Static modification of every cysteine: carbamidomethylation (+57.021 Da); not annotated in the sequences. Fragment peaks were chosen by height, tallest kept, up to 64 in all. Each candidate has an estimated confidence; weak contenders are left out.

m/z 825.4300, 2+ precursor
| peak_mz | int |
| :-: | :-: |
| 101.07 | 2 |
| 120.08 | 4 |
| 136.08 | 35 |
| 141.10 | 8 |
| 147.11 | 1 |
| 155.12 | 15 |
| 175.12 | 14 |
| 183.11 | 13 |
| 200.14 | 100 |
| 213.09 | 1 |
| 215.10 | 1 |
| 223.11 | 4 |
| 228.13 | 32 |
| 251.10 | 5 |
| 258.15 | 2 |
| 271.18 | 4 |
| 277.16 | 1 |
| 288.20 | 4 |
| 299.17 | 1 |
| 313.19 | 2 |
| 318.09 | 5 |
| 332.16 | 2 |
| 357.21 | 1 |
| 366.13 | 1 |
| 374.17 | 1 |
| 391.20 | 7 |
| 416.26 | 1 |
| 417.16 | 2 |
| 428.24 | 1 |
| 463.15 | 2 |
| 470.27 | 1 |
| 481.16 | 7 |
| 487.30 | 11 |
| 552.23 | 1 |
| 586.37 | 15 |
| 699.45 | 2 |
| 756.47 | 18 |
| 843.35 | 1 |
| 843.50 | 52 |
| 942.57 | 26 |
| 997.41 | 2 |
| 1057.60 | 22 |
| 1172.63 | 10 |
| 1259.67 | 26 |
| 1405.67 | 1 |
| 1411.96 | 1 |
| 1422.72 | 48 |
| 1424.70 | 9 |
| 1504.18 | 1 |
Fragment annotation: 175.12 [y1 +R] | 288.20 [y2 +L] | 416.26 [y3 +Q] | 487.30 [y4 +A] | 586.37 [y5 +V] | 699.45 [y6 +I] | 756.47 [y7 +G] | 843.50 [y8 +S] | 942.57 [y9 +V] | 1057.60 [y10 +D] | 1172.63 [y11 +D] | 1259.67 [y12 +S] | 1422.72 [y13 +Y] | 228.13 [b2 +NI] | 391.20 [b3 +Y] | 271.18 [y2-17] | 470.27 [y4-17] | 374.17 [b3-17] | 200.14 [a2] | 215.10 [int. DV] | 223.11 [int. YS-28] | 251.10 [int. YS] | 258.15 [int. SGI] | 277.16 [int. IY] | 299.17 [int. VAQ] | 313.19 [int. AQL] | 318.09 [int. SDD] | 357.21 [int. VSGI] | 366.13 [int. YSD] | 417.16 [int. SDDV] | 481.16 [int. YSDD] | 101.07 [imm(Q)] | 136.08 [imm(Y)]
Peptide candidates:
- NIYSDDVSGIVAQLR - 0.99
Theoretical neutral mass: 1648.8420 Da
Mass error: +2.1 ppm
Share of listed intensity explained: 88%
Bond coverage: 13 of 14
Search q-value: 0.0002
Neutral mass: 1648.845 Da

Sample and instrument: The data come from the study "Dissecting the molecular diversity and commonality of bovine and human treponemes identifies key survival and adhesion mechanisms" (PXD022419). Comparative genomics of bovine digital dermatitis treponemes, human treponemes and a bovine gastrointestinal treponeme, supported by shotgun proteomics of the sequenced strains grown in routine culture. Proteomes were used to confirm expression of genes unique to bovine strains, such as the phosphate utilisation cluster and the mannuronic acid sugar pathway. Sample details: organism: Treponema pedis; material: cell pellet. The digest was prepared with trypsin. For these measurements the instrument was Q Exactive.